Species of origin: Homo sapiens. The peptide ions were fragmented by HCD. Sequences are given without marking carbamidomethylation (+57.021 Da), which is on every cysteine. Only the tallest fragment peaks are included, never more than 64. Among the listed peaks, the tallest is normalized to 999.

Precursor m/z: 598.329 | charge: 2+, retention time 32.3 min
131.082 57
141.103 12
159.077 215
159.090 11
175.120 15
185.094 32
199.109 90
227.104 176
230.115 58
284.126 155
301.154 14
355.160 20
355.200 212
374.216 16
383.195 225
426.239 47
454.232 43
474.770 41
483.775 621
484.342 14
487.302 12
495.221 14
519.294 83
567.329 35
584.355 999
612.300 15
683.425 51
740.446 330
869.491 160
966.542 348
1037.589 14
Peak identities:
  131.082 a2
  159.077 b2
  175.120 y1
  199.109 int PE-CO
  227.104 int PE
  230.115 b3
  284.126 int PEG
  374.216 y3
  383.195 int PEGV
  426.239 y8-H2O²⁺
  474.770 y9-H2O²⁺
  483.775 y9²⁺
  487.302 y4
  495.221 b6-H2O
  519.294 y10²⁺
  567.329 y5-NH3
  584.355 y5
  612.300 b7
  683.425 y6
  740.446 y7
  869.491 y8
  966.542 y9
  1037.589 y10
Likeliest peptide: SAAPEGVPLAQR, probability 99%
Mods: none
Chemical formula: C51H86N16O17
Calculated mass: 1194.6357 Da
Share of listed intensity explained: 91%
Bonds covered: 9 of 11
Source protein: WD repeat-containing protein 54 (WDR54, Q9H977)
Organism: Homo sapiens
Residues whose order the peaks leave open: S1-A2, A10-Q11